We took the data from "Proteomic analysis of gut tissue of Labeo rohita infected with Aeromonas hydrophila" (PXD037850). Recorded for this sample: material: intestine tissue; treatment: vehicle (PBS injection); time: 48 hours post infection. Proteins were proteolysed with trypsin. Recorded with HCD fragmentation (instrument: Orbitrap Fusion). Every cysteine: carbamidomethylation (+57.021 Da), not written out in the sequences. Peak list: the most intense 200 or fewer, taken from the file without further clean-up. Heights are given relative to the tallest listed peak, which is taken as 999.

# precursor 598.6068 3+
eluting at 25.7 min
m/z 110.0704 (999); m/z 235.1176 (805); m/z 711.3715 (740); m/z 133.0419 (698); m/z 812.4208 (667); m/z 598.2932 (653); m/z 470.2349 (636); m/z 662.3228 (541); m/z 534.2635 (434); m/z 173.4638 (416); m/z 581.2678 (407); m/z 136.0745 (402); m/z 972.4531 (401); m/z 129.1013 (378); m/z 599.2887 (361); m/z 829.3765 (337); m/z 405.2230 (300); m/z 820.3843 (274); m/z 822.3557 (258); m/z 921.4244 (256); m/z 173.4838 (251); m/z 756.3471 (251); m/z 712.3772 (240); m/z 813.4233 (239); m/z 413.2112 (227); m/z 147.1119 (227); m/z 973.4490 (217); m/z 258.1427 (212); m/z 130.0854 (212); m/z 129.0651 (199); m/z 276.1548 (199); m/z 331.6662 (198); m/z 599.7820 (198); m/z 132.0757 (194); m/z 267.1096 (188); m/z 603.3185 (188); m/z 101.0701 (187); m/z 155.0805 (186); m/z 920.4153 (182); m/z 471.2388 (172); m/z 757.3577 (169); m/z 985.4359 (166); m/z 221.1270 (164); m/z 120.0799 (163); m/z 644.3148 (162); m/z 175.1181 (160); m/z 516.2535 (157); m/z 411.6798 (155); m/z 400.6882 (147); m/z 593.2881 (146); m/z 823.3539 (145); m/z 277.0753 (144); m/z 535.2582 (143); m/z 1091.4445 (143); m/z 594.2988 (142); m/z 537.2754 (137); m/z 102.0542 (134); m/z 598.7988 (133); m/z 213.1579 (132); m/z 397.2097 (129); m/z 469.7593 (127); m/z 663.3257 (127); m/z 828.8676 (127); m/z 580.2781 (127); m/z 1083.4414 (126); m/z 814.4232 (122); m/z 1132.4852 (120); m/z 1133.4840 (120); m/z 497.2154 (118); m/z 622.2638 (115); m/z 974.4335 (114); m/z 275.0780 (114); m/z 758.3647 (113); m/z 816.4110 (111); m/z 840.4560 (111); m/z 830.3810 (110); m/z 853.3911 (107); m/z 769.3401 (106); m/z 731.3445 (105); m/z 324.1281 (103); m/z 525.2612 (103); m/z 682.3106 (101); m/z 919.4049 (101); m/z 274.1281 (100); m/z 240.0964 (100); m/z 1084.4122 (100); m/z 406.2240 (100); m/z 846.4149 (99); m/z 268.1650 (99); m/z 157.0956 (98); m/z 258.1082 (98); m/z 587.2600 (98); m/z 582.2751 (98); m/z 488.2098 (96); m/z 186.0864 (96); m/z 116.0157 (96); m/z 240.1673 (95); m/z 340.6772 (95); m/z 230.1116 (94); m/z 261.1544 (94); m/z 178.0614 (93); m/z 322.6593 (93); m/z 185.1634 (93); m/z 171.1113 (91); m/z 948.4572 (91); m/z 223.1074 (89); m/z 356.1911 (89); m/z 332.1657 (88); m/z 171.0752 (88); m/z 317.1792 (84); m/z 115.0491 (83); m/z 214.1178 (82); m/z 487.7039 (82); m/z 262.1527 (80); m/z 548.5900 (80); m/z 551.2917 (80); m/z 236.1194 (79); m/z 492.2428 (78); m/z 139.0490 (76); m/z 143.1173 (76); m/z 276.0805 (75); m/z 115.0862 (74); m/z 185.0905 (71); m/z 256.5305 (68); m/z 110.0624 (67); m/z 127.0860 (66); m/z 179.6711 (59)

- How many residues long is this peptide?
  It contains 15 residues.

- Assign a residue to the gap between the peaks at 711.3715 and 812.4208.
  Measured gap 101.0493 versus residue mass 101.0477: a match to threonine (T).

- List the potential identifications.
  HPGIEQCCTLQGHEK
Certainty: 99%

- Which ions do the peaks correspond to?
  147.1119 [y1], 276.1548 [y2], 413.2112 [y3], 470.2349 [y4], 711.3715 [y6], 356.1911 [y6++], 812.4208 [y7], 972.4531 [y8], 1132.4852 [y9], 828.8676 [y14++], 235.1176 [b2], 405.2230 [b4], 534.2635 [b5], 662.3228 [b6], 331.6662 [b6++], 822.3557 [b7], 411.6798 [b7++], 1083.4414 [b9], 129.1013 [y1-H2O], 130.0854 [y1-NH3], 258.1427 [y2-H2O], 580.2781 [y5-H2O], 581.2678 [y5-NH3], 622.2638 [y10-NH3++], 274.1281 [b3-H2O], 516.2535 [b5-H2O], 644.3148 [b6-H2O], 322.6593 [b6-H2O++], 127.0860 [int. PG-CO], 143.1173 [int. GI-CO], 155.0805 [int. PG], 171.1113 [int. GI], 186.0864 [int. QG], 230.1116 [int. EQ-CO], 240.0964 [int. EQ-H2O], 258.1082 [int. EQ], 267.1096 [int. HE], 268.1650 [int. PGI], 324.1281 [int. GHE], 397.2097 [int. PGIE], 525.2612 [int. PGIEQ], 101.0701 [imm. Q], 102.0542 [imm. E], 110.0704 [imm. H], 133.0419 [imm. C(cam)], 236.1194 [b2 M+1], 332.1657 [b6++ M+1], 406.2240 [b4 M+1], 471.2388 [y4 M+1], 582.2751 [y5-NH3 M+1], 663.3257 [b6 M+1], 712.3772 [y6 M+1], 813.4233 [y7 M+1], 814.4232 [y7 M+2], 823.3539 [b7 M+1], 973.4490 [y8 M+1], 1133.4840 [y9 M+1]

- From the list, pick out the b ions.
  b2, b4, b5, b6, b7 and b9.

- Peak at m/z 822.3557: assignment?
  The peak at m/z 822.3557 is the ion b7, which here means the first 7 residues (HPGIEQC), charge 1+.

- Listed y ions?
  y1, y2, y3, y4, y6, y7, y8, y9 and y14.